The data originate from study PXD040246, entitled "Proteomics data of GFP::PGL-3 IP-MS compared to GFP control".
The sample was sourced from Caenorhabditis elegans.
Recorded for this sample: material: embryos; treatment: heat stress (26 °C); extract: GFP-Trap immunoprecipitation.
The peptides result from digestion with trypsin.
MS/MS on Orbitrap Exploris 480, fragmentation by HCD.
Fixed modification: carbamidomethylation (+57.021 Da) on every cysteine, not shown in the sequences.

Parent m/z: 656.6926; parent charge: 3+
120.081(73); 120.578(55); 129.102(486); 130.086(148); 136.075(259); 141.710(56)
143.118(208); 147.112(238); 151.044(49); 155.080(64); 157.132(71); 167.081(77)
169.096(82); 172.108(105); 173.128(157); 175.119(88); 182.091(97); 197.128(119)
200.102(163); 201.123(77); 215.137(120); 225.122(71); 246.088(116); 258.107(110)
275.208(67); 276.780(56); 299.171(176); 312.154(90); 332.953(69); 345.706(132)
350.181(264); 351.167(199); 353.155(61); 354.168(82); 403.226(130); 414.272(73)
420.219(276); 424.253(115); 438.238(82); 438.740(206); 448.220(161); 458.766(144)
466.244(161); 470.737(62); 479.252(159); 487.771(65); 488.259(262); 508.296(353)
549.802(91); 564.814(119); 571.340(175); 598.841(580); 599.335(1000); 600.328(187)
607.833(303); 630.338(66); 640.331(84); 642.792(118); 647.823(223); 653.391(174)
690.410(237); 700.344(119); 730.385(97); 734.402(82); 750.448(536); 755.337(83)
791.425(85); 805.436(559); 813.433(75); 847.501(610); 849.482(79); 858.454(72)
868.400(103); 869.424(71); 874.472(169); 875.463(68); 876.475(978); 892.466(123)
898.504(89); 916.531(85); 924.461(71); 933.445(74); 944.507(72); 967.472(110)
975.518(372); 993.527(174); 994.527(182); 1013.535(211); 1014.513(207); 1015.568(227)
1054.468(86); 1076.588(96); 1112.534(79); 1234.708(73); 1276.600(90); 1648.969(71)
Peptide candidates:
1. KLDTIYGTTVAN[+0.9840]SSQLKK	0.99
Modified residues: deamidation on N12 | Error: -0.8 ppm | Backbone bonds with an ion: 10 of 17 | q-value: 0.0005 | Protein's organism: Caenorhabditis elegans | Neutral mass: 1967.056 Da
Ion assignments: 129.102 y1-H2O, 130.086 y1-NH3, 136.075 immonium Y, 147.112 y1, 275.208 y2, 345.706 y6++, 403.226 y7++, 438.740 y8++, 488.259 b9-H2O++, 571.340 b5, 690.410 y6, 734.402 b6, 791.425 b7, 805.436 y7, 858.454 y8-H2O, 874.472 b8-H2O, 876.475 y8, 892.466 b8, 975.518 b9-H2O, 993.527 b9, 994.527 b9 iso1, 1076.588 y10